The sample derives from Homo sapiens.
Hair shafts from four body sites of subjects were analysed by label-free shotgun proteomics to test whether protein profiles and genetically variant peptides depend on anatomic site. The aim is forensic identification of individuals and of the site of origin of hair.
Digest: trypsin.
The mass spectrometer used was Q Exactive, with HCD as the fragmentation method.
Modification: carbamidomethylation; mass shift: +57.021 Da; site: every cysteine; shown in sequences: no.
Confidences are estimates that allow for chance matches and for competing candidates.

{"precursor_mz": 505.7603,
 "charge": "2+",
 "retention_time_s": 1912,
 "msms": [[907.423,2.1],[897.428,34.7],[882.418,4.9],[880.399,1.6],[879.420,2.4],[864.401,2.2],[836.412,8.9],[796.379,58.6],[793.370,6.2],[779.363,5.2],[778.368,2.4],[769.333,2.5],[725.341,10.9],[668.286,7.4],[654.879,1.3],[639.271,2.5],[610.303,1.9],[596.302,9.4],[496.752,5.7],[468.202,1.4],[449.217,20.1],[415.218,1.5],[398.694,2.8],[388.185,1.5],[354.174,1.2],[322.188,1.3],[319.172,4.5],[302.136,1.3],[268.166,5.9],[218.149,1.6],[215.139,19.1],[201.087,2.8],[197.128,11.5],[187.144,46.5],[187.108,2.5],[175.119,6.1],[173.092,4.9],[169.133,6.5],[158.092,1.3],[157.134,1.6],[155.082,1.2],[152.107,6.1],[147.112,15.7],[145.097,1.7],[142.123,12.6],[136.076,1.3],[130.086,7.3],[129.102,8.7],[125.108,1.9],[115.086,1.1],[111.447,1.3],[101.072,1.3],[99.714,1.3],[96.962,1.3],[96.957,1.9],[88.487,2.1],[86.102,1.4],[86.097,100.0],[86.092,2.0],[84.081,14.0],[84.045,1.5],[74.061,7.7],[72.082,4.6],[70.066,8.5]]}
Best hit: LTAEIENAK, carrying a sodium ion in place of a proton (+21.982 Da) at an undetermined site
Match probability: 90%
Lower-ranked matches: none found
Species: Homo sapiens
Peaks accounted for:
74.061 immonium T
84.045 immonium E-H2O
84.081 immonium K-NH3
86.097 immonium L/I
129.102 y1-H2O
130.086 y1-NH3
145.097 int. TA-CO
147.112 y1
155.082 int. TA-H2O
173.092 int. TA
187.144 a2
197.128 b2-H2O
201.087 int. AE
215.139 b2
218.149 y2
268.166 b3-H2O
302.136 int. TAE
354.174 y6-H2O^2+
398.694 y7^2+
415.218 b4
449.217 y8^2+
496.752 precursor-H2O^2+
596.302 y5
725.341 y6
778.368 y7-H2O
793.370 b7
796.379 y7
836.412 a8
864.401 b8
879.420 y8-H2O
880.399 y8-NH3
897.428 y8